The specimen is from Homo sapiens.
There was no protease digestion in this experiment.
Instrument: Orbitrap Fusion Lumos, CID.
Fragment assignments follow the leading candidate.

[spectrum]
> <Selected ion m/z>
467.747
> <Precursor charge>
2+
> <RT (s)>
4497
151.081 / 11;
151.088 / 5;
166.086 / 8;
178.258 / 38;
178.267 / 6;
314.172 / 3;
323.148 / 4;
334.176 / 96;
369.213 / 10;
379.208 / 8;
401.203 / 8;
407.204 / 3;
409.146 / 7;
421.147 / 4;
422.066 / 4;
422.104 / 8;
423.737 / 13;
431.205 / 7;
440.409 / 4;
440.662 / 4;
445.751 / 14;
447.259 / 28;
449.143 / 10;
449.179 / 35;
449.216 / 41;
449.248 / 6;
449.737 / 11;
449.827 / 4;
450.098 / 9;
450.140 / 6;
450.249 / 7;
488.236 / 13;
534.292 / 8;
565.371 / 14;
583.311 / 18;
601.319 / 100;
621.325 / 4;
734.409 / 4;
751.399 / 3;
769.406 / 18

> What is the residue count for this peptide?
A total of 9 residues.

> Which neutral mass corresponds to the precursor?
Taking the proton mass 1.00728 off the m/z and then multiplying by 2 gives 933.479 Da.

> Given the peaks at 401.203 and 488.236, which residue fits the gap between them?
The peaks are 87.033 apart, matching serine (S) with residue mass 87.032.

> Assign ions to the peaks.
y1 +F = 166.086; y3 +PA = 334.176; y4 +L = 447.259; y5 +S = 534.292; y6 +S = 621.325; y7 +L = 734.409; b3 +AEL = 314.172; b4 +S = 401.203; b5 +S = 488.236; b6 +L = 601.319; b8 +PA = 769.406; b6-H2O = 583.311; b8-H2O = 751.399; internal SLPA = 369.213

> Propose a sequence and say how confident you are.
AELSSLPAF (confident)

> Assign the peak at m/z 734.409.
The signal at m/z 734.409 is annotated y7: the last 7 residues (LSSLPAF), charge 1+.

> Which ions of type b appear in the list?
b3, b4, b5, b6 and b8.

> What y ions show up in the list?
y1, y3, y4, y5, y6 and y7.